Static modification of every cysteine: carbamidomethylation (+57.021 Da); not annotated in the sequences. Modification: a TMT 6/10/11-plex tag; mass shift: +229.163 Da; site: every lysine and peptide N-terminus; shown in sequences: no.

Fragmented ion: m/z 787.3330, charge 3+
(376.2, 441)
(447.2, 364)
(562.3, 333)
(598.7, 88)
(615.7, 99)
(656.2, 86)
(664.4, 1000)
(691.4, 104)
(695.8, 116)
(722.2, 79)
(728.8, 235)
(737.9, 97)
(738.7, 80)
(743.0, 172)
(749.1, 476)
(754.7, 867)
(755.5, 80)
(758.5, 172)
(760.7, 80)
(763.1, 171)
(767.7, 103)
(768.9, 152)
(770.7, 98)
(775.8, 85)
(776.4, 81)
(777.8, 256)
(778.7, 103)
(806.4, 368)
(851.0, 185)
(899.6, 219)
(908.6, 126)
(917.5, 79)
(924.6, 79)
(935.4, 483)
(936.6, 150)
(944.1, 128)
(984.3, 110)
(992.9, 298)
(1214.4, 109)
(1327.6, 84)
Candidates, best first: {"ESSDS[+79.9663]TNT[+79.9663]TIEDEDAK": "20%", "ESSDS[+79.9663]T[+79.9663]NTTIEDEDAK": "10%", "ES[+79.9663]S[+79.9663]DSTNTTIEDEDAK": "10%", "ESSDS[+79.9663]TNTT[+79.9663]IEDEDAK": "10%", "another sequence or form": "50%"}
Positional isomers that this scan does not fully resolve.
Observed mass: 2358.977 Da
What each peak is, assuming the first: 376.2 [y1], 447.2 [y2], 562.3 [y3], 691.4 [y4], 806.4 [y5], 935.4 [y6], 777.8 [b11^2], 917.5 [y6-18], 1214.4 [b9-98], 1327.6 [b10-98], 664.4 [b10-98^2], 728.8 [b11-98^2], 768.9 [b11-18^2], 851.0 [b13-98^2], 908.6 [b14-98^2], 944.1 [b15-98^2], 984.3 [b15-18^2 or b15-17^2], 754.7 [precursor-98^3], 936.6 [y6 13C]

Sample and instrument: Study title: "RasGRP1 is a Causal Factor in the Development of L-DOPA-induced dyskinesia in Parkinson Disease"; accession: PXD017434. Source organism: Mus musculus. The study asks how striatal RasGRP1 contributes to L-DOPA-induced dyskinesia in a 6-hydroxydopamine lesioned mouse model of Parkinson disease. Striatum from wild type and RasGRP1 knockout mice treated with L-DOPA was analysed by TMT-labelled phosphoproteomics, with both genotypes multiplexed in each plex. Experimental condition: material: striatum; treatment: L-DOPA; extract: phosphopeptide enrichment (Fe-NTA). The sample was digested using trypsin. Instrument: Orbitrap Fusion (fragmentation by CID). Fragment tolerance: 0.5 m/z.